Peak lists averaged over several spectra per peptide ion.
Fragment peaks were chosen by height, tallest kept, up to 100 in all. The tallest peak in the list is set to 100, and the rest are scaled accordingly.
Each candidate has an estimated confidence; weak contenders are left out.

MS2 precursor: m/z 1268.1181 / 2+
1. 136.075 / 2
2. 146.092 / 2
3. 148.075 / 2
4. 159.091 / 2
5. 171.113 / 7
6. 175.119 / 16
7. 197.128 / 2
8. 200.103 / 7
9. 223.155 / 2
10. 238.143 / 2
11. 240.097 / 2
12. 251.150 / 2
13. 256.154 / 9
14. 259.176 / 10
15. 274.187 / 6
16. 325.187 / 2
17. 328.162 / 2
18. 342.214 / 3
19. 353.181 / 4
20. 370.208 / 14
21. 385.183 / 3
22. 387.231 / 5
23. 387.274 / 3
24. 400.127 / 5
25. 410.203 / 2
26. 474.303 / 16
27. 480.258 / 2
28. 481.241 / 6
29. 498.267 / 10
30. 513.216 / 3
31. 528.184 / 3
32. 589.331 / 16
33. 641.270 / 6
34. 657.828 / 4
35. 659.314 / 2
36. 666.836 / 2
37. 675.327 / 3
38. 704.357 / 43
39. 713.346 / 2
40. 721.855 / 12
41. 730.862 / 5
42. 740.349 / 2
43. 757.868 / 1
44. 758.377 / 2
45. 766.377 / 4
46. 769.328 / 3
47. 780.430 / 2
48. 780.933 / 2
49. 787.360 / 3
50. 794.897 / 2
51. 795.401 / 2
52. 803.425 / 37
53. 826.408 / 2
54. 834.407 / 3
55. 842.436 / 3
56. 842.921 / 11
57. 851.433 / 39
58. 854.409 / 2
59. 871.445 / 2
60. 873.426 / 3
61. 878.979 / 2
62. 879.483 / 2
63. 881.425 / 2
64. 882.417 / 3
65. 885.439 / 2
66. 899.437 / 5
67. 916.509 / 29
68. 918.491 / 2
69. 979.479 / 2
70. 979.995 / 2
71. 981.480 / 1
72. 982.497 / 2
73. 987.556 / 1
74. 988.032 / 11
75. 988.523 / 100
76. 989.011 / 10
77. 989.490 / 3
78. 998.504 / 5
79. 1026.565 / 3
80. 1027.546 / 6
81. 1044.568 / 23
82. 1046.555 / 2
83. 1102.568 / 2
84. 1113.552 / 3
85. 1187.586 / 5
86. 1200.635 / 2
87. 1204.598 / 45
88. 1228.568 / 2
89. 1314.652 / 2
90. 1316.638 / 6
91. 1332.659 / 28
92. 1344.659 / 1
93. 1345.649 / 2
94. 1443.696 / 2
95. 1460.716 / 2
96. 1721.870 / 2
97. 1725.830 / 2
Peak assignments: 175.12 (y1+ +R) | 274.19 (y2+ +V) | 387.27 (y3+ +L) | 474.30 (y4+ +S) | 589.33 (y5+ +D) | 704.36 (y6+ +D) | 803.43 (y7+ +V) | 916.51 (y8+ +L) | 1044.57 (y9+ +Q) | 1204.60 (y10+ +C[+57.0215]) | 1332.66 (y11+ +Q) | 666.84 (y11++) | 1460.72 (y12+ +Q) | 730.86 (y12++) | 766.38 (y13++ +A) | 794.90 (y14++ +G) | 851.43 (y15++ +L) | 1026.57 (y9-H2O+) | 1027.55 (y9-NH3+) | 1443.70 (y12-NH3+) | 721.86 (y12-H2O++) | 757.87 (y13-NH3++) | 842.44 (y15-H2O++) | 842.92 (y15-NH3++) | 171.11 (internal LG) | 200.10 (internal AQ) | 328.16 (internal AQQ) | 370.21 (internal LGAQ) | 385.18 (internal GAQQ) | 758.38 (y13-NH3++ isotope) | 795.40 (y14++ isotope)
Candidate: SDLGGTM[+15.9949]RLGAQQC[+57.0215]QLVDDSLVR (prob. 0.99)
PTMs: oxidation on M7 and carbamidomethylation on C14; Calculated monoisotopic mass: 2534.2217 Da; Backbone bonds with an ion: 15 of 22; From protein: CTP synthase (pyrG, P0A7E5); Taxon: Escherichia coli; Order not shown by the fragments: S1-R8

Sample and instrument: The sample derives from Escherichia coli. Dissociation method: HCD.